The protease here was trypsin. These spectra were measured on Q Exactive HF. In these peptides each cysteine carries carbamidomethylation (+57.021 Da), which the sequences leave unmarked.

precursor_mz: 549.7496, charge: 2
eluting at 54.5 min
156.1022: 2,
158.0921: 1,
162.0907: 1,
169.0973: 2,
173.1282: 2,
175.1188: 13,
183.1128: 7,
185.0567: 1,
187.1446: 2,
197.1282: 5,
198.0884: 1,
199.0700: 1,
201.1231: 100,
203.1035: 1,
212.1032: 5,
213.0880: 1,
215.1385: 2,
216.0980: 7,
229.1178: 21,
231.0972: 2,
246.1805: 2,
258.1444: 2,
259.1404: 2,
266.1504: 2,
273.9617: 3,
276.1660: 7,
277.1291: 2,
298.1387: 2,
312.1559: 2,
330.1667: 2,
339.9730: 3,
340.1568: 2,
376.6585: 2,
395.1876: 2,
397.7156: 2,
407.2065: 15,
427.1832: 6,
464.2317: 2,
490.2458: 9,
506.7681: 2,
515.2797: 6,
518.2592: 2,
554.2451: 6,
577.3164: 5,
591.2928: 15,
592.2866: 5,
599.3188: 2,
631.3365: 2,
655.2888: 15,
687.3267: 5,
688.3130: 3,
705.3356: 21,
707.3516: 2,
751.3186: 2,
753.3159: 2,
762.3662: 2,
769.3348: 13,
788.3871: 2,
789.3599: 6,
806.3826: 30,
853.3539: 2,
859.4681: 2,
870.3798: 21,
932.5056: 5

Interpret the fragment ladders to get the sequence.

Precursor m/z 549.7496, charge 2+, neutral mass 1097.485 Da.

For the y series, read from the C-terminus and start from water plus a proton (19.018):
y1 175.1188: +156.1010 = R
y2 276.1660: +101.0472 = T
y3 407.2065: +131.0405 = M
y4 554.2451: +147.0386 = M(+15.99)
y5 655.2888: +101.0437 = T
y6 769.3348: +114.0460 = N
y7 870.3798: +101.0450 = T
Intact peptide (MH+) less the final y ion: 228.11 = possibly D + L/I, or E + V, or M + P

b series, read from the N-terminus, beginning at a proton (1.007):
b2 229.1178: +228.1105 = possibly D + L/I, or E + V, or M + P
b3 330.1667: +101.0489 = T

What the steps support is [228.1105]TNTM(+15.99)MTR; they leave the rest open.

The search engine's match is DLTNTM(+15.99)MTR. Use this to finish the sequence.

- DL: calculated 228.111, observed 228.1105
Total: 1097.485 Da calculated, 1097.485 Da from the precursor.

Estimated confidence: very likely
What each peak is:
158.0921  y1-NH3+
175.1188  y1+
187.1446  int(LT-CO)
197.1282  int(LT-H2O)
198.0884  int(TN-H2O)
201.1231  a2+
215.1385  int(LT)
216.0980  int(TN)
229.1178  b2+
259.1404  y2-NH3+
276.1660  y2+
312.1559  b3-H2O+
330.1667  b3+
376.6585  y6-NH3++
407.2065  y3+
427.1832  b4-NH3+
490.2458  y4-CH4SO+
554.2451  y4+
591.2928  y5-CH4SO+
655.2888  y5+
705.3356  y6-CH4SO+
751.3186  y6-H2O+
769.3348  y6+
806.3826  y7-CH4SO+
853.3539  y7-NH3+
870.3798  y7+